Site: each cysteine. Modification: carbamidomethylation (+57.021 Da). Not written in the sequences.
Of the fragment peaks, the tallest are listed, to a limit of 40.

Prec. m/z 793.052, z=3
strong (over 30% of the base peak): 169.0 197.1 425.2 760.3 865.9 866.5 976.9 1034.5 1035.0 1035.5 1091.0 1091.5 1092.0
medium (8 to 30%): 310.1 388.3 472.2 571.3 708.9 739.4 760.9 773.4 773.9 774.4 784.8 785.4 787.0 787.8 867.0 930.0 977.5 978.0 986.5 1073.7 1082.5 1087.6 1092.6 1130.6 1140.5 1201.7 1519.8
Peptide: PVLDSCSVSGSSAGSSCHTILKK [99%]
Molecular formula: C97H165N29O36S2; Matched intensity: 49%; Bonds covered: 11 of 22; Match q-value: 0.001; Protein match: Keratin, type II cytoskeletal 78 (KRT78, Q8N1N4); Residues: 486-508; Neutral mass: 2376.134 Da; Residues whose order the peaks leave open: S5-V8, S9-S12, S16-C17, H18-I20, L21-K23
Assignments: a2 (169.0) | b2 (197.1) | b3 (310.1) | y3 (388.3) | b4 (425.2) | y6 (739.4) | y15 2+ (760.3) | prec-H2O 3+ (787.0) | b19-H2O 2+ (930.0) | y19 2+ (976.9) | y8 (986.5) | y20 2+ (1034.5) | y9 (1073.7) | y21-NH3 2+ or y21-H2O 2+ (1082.5) | y21 2+ (1091.5) | y10 (1130.6) | y22 2+ (1140.5) | y11 (1201.7) | y15 (1519.8)

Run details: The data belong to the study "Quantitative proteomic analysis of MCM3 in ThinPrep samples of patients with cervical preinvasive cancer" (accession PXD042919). The sample material stems from Homo sapiens. Recorded for this sample: material: cervical cytology cells (ThinPrep liquid-based sample); method: Orbitrap Fusion, DDA. Cleavage enzyme: trypsin. Expect fragment mass errors of up to 0.5 m/z.